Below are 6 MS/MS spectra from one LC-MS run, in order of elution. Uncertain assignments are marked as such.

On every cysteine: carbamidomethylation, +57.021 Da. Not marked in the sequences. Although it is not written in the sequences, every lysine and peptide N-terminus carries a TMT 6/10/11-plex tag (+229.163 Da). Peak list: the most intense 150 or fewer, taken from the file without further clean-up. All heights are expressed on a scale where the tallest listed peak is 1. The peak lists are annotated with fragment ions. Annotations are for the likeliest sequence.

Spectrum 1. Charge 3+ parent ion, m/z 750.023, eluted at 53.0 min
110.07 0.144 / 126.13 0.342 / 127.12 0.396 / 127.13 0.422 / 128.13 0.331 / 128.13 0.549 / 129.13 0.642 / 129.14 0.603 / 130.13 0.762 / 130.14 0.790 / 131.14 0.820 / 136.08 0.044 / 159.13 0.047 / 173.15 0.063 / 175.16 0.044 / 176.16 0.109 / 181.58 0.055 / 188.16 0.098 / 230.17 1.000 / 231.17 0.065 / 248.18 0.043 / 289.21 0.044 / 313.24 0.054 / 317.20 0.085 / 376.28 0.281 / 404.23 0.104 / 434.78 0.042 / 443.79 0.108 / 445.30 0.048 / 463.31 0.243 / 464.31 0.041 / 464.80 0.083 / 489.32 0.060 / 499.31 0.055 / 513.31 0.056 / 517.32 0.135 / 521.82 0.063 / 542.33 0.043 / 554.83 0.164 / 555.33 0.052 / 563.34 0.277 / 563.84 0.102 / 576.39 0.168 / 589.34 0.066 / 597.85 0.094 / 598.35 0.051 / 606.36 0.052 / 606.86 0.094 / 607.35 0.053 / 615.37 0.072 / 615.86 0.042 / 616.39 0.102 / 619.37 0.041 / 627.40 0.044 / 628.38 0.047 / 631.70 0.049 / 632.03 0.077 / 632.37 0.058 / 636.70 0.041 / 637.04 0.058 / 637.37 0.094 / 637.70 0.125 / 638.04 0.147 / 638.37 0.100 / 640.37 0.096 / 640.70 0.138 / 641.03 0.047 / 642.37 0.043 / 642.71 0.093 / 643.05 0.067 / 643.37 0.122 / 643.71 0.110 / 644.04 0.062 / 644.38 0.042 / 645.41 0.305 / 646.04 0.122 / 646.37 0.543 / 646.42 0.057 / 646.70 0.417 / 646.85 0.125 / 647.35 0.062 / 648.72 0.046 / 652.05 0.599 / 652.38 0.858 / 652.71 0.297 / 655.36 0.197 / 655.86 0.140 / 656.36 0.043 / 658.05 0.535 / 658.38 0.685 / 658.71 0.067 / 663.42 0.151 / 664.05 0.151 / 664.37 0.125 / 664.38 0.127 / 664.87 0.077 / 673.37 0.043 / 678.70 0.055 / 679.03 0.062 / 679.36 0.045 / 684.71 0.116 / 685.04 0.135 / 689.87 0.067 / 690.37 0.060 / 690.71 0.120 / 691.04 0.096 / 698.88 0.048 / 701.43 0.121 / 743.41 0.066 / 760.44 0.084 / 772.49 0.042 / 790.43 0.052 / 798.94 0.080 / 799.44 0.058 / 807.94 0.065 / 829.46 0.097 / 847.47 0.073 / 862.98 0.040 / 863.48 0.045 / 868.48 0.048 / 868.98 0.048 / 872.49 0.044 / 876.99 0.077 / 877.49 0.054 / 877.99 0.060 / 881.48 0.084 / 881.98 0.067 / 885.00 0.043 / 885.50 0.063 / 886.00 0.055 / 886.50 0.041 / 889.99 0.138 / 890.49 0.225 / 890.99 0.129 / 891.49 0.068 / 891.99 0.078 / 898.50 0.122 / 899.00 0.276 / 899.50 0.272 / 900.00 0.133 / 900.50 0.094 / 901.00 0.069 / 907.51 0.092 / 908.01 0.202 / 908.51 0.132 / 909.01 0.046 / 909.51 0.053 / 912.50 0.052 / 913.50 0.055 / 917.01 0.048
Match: not identified

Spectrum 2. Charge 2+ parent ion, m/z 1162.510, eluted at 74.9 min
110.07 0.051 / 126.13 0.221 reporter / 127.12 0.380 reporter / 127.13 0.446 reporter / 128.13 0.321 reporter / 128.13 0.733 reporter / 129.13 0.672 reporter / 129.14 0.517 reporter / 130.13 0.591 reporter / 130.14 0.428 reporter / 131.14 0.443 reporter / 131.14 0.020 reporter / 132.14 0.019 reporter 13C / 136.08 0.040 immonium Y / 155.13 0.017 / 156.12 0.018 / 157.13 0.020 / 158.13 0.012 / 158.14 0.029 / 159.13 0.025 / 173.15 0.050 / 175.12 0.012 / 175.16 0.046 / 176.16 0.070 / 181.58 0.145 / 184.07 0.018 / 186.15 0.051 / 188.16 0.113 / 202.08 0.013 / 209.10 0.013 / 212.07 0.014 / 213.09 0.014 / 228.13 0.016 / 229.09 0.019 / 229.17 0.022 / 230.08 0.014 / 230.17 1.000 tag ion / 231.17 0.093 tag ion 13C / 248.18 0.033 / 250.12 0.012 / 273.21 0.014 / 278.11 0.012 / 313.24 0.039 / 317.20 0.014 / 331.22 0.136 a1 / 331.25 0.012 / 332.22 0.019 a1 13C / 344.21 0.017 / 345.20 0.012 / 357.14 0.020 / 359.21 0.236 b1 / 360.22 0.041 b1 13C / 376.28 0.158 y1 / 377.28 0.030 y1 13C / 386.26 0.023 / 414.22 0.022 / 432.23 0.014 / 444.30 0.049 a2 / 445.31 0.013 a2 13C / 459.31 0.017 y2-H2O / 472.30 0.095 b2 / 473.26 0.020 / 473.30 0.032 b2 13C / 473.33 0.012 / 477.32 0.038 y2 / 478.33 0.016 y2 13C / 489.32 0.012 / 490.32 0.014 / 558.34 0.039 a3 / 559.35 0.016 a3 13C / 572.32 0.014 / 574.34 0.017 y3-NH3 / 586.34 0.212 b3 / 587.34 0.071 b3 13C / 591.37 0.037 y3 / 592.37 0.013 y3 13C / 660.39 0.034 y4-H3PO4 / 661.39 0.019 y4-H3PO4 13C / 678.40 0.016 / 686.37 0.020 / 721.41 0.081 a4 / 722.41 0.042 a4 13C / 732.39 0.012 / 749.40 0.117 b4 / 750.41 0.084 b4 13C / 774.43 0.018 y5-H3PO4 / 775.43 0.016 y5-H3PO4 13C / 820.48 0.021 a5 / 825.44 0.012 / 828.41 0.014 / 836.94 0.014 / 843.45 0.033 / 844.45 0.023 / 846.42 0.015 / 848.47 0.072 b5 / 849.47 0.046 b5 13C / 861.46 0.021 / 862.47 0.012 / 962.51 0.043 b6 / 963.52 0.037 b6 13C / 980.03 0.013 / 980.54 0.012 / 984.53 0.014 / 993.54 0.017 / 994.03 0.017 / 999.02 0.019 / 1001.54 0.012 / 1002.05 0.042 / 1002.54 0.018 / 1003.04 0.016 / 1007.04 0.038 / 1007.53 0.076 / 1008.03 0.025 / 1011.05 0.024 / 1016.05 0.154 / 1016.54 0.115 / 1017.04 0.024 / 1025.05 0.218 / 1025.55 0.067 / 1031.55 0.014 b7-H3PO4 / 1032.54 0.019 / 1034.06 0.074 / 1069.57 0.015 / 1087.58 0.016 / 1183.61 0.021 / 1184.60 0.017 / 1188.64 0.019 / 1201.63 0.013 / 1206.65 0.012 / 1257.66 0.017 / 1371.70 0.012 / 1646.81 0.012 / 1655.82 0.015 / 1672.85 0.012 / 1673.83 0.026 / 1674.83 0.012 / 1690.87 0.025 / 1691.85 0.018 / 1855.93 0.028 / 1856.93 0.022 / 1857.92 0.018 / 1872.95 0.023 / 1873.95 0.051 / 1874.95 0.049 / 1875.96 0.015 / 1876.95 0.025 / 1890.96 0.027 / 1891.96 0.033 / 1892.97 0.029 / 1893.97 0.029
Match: ELNYVNS[Phospho]RS[Phospho]NS[Phospho]NTK
Posterior probability: 95%
Molecular formula: C82[13C]8H151N24[15N]2O39P3 | Cleavages seen: 9 of 13

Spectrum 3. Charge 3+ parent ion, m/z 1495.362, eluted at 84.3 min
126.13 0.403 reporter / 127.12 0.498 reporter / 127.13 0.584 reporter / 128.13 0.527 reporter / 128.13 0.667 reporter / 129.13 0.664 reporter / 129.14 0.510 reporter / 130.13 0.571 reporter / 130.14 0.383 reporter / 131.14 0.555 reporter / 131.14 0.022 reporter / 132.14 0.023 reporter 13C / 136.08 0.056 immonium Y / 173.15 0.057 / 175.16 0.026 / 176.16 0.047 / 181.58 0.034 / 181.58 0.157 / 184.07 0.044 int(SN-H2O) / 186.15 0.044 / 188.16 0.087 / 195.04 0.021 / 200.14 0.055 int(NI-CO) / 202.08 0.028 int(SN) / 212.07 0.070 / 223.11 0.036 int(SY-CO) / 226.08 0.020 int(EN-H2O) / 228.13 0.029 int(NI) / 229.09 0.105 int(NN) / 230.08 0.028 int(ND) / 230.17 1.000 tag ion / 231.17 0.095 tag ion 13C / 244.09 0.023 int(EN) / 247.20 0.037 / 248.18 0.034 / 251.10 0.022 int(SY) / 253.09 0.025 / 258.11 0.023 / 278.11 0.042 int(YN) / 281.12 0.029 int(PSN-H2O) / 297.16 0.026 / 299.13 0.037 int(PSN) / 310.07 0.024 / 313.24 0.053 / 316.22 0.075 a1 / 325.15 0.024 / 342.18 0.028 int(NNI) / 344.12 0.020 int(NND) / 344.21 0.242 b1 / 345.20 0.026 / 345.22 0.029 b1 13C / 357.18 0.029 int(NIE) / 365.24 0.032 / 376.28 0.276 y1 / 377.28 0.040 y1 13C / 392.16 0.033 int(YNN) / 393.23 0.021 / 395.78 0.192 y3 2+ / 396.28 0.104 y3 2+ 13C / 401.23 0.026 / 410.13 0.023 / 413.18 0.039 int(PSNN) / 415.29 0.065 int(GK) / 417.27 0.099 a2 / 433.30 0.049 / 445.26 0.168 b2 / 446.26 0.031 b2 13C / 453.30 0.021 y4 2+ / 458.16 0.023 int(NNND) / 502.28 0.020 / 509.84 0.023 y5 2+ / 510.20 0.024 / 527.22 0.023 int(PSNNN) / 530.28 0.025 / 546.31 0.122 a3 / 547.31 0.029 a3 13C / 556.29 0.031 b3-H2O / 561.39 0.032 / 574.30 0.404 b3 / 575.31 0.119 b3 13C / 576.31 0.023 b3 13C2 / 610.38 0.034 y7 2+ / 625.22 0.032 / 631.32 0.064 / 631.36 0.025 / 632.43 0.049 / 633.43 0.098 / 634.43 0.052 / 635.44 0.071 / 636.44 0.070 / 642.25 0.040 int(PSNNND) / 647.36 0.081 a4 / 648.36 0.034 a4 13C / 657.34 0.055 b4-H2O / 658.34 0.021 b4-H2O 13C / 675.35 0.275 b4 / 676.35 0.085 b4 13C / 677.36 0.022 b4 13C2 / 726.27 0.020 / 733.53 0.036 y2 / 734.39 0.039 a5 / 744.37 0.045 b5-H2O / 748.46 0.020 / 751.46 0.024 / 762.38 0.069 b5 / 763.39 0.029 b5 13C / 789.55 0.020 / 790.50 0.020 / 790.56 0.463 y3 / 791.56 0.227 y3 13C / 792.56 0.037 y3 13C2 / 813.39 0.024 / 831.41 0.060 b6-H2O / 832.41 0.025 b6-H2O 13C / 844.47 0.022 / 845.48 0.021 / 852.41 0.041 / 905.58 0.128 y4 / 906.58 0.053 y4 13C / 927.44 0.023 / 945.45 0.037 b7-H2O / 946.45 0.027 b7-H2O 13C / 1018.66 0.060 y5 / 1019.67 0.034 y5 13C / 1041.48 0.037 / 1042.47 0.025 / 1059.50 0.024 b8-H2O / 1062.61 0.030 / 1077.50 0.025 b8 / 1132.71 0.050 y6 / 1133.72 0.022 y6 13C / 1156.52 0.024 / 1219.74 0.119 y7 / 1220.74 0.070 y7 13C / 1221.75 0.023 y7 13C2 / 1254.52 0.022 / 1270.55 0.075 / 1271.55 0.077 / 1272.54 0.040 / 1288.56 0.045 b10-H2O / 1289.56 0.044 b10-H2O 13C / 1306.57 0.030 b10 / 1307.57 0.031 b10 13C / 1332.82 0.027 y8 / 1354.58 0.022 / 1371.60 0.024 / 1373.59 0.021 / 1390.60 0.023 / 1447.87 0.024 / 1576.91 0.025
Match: NTETSSNNNDT[Phospho]PSNNNDTSSYNNIENISNIDGKK selected as M+1
Posterior probability: 25%
Competing matches: NTETSSNNNDT[Phospho]PSNNNDTSSYNNIEN[Deamidated]ISNIDGKK (15%); NTETSSNNNDTPS[Phospho]NNNDTSSYNNIENISNIDGKK selected as M+1 (10%); NTETSSNNNDTPSNNNDTSS[Phospho]YNNIENISNIDGKK selected as M+1 (10%); something unlisted (40%)

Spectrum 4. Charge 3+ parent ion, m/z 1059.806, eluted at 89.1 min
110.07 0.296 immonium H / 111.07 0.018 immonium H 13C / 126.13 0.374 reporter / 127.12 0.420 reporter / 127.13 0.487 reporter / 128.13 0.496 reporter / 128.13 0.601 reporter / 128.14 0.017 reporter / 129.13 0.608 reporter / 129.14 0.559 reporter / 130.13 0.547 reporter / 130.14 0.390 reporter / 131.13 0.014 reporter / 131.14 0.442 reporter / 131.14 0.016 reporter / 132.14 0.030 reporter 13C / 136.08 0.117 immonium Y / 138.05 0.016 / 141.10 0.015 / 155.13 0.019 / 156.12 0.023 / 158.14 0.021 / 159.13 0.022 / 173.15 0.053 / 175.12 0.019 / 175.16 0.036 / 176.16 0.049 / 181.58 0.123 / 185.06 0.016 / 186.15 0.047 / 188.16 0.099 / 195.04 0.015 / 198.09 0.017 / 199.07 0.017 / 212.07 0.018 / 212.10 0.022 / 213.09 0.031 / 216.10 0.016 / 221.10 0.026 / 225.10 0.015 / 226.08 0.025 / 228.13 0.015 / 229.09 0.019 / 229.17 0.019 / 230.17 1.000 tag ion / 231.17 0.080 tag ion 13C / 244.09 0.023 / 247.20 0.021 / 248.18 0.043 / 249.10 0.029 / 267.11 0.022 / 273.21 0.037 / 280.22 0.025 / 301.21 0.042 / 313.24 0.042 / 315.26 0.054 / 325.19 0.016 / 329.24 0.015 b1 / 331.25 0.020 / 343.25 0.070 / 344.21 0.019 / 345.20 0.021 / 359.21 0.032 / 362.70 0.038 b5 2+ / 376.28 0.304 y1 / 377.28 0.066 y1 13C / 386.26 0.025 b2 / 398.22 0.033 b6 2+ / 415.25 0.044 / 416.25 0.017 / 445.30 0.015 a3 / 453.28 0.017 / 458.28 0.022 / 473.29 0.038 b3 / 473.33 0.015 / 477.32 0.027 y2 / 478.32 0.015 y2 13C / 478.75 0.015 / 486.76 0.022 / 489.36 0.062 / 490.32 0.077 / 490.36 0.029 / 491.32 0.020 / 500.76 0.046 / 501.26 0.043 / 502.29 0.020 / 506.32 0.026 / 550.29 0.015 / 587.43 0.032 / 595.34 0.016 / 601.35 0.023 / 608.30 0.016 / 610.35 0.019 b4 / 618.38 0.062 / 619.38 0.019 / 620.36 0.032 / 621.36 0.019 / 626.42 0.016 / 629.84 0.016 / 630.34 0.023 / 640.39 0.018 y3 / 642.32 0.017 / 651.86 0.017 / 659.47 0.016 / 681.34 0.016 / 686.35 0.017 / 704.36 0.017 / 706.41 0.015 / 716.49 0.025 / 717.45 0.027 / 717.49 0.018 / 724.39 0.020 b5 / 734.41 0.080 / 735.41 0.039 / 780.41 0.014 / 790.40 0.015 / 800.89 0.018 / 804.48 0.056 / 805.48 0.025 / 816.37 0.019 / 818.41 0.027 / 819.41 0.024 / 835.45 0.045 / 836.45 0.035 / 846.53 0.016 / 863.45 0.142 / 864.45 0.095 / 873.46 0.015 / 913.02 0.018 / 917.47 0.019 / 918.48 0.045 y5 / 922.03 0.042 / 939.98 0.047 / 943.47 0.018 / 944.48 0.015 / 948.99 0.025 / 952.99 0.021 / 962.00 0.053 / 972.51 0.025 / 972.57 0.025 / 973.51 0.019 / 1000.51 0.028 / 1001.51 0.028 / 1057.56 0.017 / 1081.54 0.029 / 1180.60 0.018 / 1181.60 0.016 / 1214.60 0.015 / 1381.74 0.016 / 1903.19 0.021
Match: VGSHNAY[Phospho]DNDQNNGYVSDDYYTK
Posterior probability: 40%
Competing matches: VGSHNAYDNDQNNGYVS[Phospho]DDYYTK (20%); VGSHNAYDNDQNNGY[Phospho]VSDDYYTK (20%); something unlisted (20%)

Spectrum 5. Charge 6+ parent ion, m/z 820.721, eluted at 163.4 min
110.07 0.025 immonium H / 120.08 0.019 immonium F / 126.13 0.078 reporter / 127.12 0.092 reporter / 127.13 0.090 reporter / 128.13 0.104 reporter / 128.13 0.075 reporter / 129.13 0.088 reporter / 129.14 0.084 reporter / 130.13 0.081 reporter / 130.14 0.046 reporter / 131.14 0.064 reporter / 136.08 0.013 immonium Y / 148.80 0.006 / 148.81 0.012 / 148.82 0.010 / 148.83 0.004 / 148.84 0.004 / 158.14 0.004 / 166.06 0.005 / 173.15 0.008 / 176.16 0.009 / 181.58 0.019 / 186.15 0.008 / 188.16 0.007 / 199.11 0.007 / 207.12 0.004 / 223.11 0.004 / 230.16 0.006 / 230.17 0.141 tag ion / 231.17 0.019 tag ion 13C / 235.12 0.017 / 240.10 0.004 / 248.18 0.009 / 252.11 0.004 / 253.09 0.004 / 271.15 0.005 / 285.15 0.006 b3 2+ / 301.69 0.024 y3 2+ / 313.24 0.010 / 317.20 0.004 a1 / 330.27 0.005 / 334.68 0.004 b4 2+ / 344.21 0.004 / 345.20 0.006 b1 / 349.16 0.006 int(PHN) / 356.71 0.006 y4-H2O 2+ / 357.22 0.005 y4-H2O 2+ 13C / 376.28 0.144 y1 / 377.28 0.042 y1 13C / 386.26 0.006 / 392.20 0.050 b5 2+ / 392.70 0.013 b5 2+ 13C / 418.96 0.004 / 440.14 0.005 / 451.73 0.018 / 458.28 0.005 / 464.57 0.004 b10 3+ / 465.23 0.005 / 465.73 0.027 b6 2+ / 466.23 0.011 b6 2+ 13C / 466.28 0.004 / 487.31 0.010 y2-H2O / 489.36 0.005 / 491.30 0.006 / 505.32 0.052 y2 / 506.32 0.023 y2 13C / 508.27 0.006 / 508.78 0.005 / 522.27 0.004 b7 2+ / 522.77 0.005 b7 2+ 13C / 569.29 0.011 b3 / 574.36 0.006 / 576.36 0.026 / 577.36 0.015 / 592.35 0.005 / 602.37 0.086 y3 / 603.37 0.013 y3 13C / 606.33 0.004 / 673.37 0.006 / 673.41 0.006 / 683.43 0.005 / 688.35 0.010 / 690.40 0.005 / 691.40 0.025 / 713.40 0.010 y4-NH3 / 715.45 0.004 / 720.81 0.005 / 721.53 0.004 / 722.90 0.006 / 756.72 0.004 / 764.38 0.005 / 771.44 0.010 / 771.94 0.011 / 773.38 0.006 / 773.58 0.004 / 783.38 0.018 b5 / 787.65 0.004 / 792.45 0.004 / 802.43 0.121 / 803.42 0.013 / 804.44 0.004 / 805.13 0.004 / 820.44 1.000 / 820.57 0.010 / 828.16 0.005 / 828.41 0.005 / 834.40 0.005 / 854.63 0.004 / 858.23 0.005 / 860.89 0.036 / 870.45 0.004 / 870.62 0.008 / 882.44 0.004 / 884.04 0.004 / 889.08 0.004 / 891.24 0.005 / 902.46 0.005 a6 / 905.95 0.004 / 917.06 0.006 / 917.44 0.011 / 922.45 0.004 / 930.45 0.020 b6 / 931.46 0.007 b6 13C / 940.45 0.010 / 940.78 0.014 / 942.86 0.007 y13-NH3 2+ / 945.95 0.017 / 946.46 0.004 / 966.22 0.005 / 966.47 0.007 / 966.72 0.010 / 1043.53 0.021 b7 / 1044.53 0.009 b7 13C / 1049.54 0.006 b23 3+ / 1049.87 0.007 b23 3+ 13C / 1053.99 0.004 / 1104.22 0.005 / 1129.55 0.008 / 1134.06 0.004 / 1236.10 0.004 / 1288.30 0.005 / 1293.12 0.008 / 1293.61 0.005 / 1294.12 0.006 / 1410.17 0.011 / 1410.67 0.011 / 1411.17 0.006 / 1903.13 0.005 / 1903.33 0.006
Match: DSHVDFIPHNVDANLDKRDEQIEYIS[Phospho]ES[Phospho]GDMQPEK selected as M+1
Posterior probability: 45%
Competing matches: DSHVDFIPHNVDANLDKRDEQIEY[Phospho]ISES[Phospho]GDMQPEK selected as M+1 (25%); DSHVDFIPHNVDANLDKRDEQIEY[Phospho]IS[Phospho]ESGDMQPEK selected as M+1 (20%); something unlisted (10%)

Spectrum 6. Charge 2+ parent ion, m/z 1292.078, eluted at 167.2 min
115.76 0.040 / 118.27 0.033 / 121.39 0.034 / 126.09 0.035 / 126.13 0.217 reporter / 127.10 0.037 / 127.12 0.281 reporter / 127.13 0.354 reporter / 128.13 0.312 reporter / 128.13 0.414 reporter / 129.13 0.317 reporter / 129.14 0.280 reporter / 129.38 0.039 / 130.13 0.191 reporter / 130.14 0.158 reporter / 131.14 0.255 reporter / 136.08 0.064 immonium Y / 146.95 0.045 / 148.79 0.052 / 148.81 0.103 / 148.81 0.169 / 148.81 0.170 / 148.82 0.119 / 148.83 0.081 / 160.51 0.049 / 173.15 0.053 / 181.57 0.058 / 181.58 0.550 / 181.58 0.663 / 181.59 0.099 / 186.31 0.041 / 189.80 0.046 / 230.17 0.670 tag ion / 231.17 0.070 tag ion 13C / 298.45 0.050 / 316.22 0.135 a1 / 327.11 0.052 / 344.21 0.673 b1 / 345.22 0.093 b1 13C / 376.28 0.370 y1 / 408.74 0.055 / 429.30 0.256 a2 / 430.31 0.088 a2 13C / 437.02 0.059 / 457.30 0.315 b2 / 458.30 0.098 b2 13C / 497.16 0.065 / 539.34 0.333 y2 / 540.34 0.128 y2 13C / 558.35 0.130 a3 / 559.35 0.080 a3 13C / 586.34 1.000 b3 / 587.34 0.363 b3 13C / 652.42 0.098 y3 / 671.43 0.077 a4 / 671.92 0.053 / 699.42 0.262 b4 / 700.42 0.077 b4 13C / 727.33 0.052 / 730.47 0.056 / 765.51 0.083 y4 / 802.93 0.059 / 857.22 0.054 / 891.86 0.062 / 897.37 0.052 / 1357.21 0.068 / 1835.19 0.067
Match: NIELPS[Phospho]Y[Phospho]SS[Phospho]NEDLIYK
Posterior probability: 30%
Competing matches: NIELPS[Phospho]YS[Phospho]S[Phospho]NEDLIYK (25%); NIELPS[Phospho]Y[Phospho]S[Phospho]SNEDLIYK (25%); NIELPSY[Phospho]S[Phospho]S[Phospho]NEDLIYK (15%)

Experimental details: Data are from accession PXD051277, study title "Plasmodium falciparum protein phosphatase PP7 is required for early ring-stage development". Sample from Plasmodium falciparum 3D7. Recorded for this sample: strain: 3D7 DiCre PP7-HA:loxP; material: schizonts (saponin-lysed parasite pellet); medium: RPMI 1640 with Albumax II in human erythrocytes; extract: SMOAC phosphopeptide enrichment, basic reversed-phase fractionation; tmt channels: vehicle (DMSO) vs rapamycin-induced PP7 disruption, 5 each; fraction: fraction 4. Digestion was done with trypsin. Tandem mass spectra were obtained on Orbitrap Eclipse by means of HCD fragmentation.